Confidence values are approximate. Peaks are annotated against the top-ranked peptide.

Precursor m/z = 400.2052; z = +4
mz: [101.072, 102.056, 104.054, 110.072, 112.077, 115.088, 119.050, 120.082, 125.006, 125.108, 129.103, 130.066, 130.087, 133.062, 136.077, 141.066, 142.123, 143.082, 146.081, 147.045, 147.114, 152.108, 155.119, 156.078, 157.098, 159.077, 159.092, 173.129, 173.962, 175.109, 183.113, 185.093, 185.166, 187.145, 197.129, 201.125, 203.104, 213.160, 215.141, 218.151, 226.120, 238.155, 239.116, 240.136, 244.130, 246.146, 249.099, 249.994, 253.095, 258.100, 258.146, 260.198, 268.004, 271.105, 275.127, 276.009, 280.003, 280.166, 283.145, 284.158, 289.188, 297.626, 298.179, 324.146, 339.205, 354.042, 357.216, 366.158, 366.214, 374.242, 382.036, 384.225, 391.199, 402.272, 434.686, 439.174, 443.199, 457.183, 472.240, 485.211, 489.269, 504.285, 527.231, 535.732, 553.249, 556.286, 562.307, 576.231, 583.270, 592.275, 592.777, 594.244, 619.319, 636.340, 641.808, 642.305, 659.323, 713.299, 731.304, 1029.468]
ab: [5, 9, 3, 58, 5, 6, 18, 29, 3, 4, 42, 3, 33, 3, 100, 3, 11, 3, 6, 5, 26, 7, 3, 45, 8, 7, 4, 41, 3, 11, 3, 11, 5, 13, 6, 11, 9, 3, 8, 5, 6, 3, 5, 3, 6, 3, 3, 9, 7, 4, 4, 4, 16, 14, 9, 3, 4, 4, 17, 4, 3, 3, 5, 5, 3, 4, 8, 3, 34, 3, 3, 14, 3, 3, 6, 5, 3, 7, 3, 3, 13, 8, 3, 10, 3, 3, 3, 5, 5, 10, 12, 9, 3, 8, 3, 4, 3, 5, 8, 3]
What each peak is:
156.078 y1
271.105 y2
457.183 y3
594.244 y4
297.626 y4 2+
731.304 y5
366.158 y5 2+
434.686 y6 2+
485.211 y7 2+
535.732 y8 2+
592.275 y9 2+
641.808 y10 2+
215.141 b2
253.095 y2-H2O
439.174 y3-H2O
576.231 y4-H2O
713.299 y5-H2O
583.270 y9-H2O 2+
197.129 b2-H2O
298.179 b3-H2O
562.307 b10-H2O 2+
187.145 a2
110.072 imm H
159.092 imm W
592.777 y9 2+ isotope
642.305 y10 2+ isotope
Top candidate: LTTVLTTHHHWDH [high]
Mass error: +7.5 ppm | Explained intensity: 28% | Backbone bonds with an ion: 11 of 12 | Source protein: Hydroxyacylglutathione hydrolase, mitochondrial (HAGH, Q16775) | Organism: Homo sapiens | Measured neutral mass: 1596.792 Da

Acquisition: In terms of species, the sample is from Homo sapiens. Sample details: method: Q Exactive, LC-MS/MS. Fragmentation was done with HCD.